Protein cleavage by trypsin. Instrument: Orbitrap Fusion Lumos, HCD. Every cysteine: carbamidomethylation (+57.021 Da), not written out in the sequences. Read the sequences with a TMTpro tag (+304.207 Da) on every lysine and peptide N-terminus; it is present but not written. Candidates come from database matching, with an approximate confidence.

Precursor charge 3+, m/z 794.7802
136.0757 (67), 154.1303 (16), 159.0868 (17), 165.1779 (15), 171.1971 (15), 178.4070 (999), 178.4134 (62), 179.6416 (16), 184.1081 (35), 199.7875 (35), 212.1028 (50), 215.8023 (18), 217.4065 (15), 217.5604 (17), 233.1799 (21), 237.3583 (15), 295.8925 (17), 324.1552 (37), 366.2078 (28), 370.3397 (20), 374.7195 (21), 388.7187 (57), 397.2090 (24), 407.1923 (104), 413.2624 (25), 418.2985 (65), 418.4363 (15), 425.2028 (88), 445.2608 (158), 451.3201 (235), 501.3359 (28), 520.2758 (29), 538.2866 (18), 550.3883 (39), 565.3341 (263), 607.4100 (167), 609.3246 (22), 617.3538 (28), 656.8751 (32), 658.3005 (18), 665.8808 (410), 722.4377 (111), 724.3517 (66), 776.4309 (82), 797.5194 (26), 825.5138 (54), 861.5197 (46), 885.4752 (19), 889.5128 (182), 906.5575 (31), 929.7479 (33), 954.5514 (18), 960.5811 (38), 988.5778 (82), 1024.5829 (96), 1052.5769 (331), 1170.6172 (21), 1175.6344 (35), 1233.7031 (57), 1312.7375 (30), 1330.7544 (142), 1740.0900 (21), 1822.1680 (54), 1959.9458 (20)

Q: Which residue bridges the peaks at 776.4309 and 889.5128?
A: The difference is 113.0819, which corresponds to leucine or isoleucine (L/I), residue mass 113.0841.

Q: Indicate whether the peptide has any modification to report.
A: Yes, oxidation on M2.

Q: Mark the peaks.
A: y1 (451.3201), y2 (550.3883), y3 (607.4100), y4 (722.4377), y6 (906.5575), y9 (1233.7031), y9++ (617.3538), y10 (1330.7544), y10++ (665.8808), b1 (418.2985), b2 (565.3341), b4 (776.4309), b5 (889.5128), b6 (1052.5769), y10-H2O (1312.7375), y10-H2O++ (656.8751), b2-CH4SO (501.3359), b5-CH4SO (825.5138), b6-CH4SO (988.5778), a5 (861.5197), a6 (1024.5829), internal PN-CO (184.1081), internal PN (212.1028), internal PPE (324.1552), internal PPET (425.2028), internal PPETI (538.2866), internal PPETIA (609.3246), imm(Y) (136.0757)

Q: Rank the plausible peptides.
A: LM(ox)PNLYPPETIADGVK, probability 0.99

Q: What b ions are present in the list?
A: b1, b2, b4, b5 and b6.

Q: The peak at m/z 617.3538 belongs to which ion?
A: m/z 617.3538 is labelled y9++, which refers to the last 9 residues (PETIADGVK), charge 2+.

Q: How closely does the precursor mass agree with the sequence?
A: Using the theoretical m/z of 794.7793, one obtains an error of +1.1 ppm.

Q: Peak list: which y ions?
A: y1, y2, y3, y4, y6, y9 and y10.